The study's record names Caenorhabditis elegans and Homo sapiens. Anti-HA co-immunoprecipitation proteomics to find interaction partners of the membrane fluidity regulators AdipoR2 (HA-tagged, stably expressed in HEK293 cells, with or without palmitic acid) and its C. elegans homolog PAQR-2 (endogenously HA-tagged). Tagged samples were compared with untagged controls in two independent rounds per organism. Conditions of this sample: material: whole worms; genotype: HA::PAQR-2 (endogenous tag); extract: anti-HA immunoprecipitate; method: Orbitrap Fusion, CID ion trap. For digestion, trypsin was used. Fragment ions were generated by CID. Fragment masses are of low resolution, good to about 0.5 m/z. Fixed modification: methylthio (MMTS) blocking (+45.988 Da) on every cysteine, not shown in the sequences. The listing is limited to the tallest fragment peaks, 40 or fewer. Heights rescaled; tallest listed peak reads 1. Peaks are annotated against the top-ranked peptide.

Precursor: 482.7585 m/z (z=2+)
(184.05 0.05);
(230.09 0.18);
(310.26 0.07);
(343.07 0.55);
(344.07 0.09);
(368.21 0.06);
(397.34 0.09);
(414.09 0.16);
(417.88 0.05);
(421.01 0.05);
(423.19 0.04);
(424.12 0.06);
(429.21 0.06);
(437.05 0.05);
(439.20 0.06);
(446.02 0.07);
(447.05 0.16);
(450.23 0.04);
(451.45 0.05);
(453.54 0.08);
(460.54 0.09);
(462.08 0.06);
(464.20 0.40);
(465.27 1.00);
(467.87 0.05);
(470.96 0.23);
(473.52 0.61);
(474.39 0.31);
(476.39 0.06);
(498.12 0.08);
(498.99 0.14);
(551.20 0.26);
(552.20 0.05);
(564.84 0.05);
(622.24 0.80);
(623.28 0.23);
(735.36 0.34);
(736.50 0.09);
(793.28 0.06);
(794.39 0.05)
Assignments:
230.09 b(2)
343.07 b(3)
368.21 y(6)++
414.09 b(4)
473.52 precursor-H2O++
551.20 y(4)
552.20 y(4) 13C
622.24 y(5)
623.28 y(5) 13C
735.36 y(6)
736.50 y(6) 13C
Ranked matches:
- NDIALQYK	probable, 95%
PTMs: none | Mass error: -0.1 ppm | Cleavages seen: 3 of 7 | Protein match: Basement membrane proteoglycan (unc-52, Q06561) | Organism: Caenorhabditis elegans | Observed mass: 963.502 Da | Cleavage: one end was not made by the enzyme | Order not shown by the fragments: N1-D2, L5-K8